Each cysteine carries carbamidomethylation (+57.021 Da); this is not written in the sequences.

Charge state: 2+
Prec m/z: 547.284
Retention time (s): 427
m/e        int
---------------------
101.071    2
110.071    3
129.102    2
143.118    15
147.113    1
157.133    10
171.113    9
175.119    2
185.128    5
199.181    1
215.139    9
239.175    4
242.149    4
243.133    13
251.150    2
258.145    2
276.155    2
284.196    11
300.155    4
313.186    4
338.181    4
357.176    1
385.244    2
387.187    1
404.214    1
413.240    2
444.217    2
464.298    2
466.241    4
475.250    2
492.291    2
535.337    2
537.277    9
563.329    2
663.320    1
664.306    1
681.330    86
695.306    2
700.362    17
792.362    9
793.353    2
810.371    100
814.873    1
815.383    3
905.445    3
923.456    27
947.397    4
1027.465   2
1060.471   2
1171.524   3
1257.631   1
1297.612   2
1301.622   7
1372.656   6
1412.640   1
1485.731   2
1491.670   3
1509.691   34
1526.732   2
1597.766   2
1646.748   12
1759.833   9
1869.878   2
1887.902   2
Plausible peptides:
1) GLIEGSAQYR	almost certain
Modified residues: none
Observed mass: 1092.553 Da
Identified fragments: {"101.071": "immonium Q", "143.118": "a(2)", "171.113": "b(2)", "175.119": "y(1)", "215.139": "int IE-CO", "243.133": "int IE", "284.196": "b(3)", "300.155": "int IEG", "338.181": "y(2)", "385.244": "a(4)", "387.187": "int IEGS", "413.240": "b(4)", "466.241": "y(3)", "537.277": "y(4)", "663.320": "y(6)-H2O", "664.306": "y(6)-NH3", "681.330": "y(6)", "792.362": "y(7)-H2O", "793.353": "y(7)-NH3", "810.371": "y(7)", "905.445": "y(8)-H2O", "923.456": "y(8)"}

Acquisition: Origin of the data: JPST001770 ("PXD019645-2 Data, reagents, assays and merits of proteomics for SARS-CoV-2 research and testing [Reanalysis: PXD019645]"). The protease used was trypsin. Measured on Orbitrap Fusion Lumos.